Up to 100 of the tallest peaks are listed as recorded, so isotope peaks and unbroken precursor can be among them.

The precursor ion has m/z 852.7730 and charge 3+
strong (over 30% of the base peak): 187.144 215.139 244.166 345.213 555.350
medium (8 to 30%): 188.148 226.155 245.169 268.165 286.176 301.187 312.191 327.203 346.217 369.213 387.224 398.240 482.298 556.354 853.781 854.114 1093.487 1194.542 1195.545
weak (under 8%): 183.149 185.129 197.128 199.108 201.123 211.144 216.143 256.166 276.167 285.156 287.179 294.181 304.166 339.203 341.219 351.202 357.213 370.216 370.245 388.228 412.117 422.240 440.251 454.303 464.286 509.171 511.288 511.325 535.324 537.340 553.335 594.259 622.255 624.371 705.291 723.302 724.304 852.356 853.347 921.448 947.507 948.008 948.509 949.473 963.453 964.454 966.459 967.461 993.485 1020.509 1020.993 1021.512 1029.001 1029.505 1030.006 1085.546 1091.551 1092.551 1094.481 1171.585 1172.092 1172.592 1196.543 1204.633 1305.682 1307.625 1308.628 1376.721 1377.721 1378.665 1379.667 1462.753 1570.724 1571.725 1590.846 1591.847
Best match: TLATIAATGQDKYQKPYC[+47.9847]PLTPK (confidence 40%) or other (confidence 60%)
Neutral mass: 2555.297 Da
Peak annotations: 244.166: y(2) | 345.213: y(3) | 555.350: y(5) | 966.459: y(8) | 993.485: y(17)^2 | 1029.001: y(18)^2 | 1085.546: y(19)^2 | 1171.585: y(21)^2 | 215.139: b(2) | 286.176: b(3) | 387.224: b(4) | 1462.753: b(14) | 1590.846: b(15) | 226.155: y(2)-H2O | 327.203: y(3)-H2O | 537.340: y(5)-H2O | 197.128: b(2)-H2O | 268.165: b(3)-H2O | 369.213: b(4)-H2O | 482.298: b(5)-H2O | 553.335: b(6)-H2O | 624.371: b(7)-H2O | 187.144: a(2) | 183.149: internal PL-CO | 185.129: internal LA | 199.108: internal TP | 211.144: internal PL | 256.166: internal IAA | 294.181: internal PLT-H2O | 312.191: internal PLT | 357.213: internal ATIA | 412.117: internal PYC[+47.9847] | 509.171: internal PYC[+47.9847]P | 622.255: internal PYC[+47.9847]PL | 723.302: internal PYC[+47.9847]PLT | 188.148: a(2) iso1 | 216.143: b(2) iso1 | 245.169: y(2) iso1 | 287.179: b(3) iso1 | 346.217: y(3) iso1 | 370.216: b(4)-H2O iso1 | 388.228: b(4) iso1 | 556.354: y(5) iso1 | 724.304: internal PYC[+47.9847]PLT iso1 | 967.461: y(8) iso1 | 1029.505: y(18)^2 iso1 | 1030.006: y(18)^2 iso2 | 1172.092: y(21)^2 iso1 | 1172.592: y(21)^2 iso2 | 1591.847: b(15) iso1

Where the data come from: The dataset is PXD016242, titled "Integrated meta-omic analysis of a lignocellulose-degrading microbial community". Sample conditions: organism: SEM1b microbial consortium (Ruminiclostridium thermocellum, Coprothermobacter proteolyticus, Methanothermobacter thermautotrophicus and others); material: cells from culture; medium: spruce cellulose medium; time: 23 h. Proteins were cut into peptides with trypsin. Acquired on Q Exactive with HCD.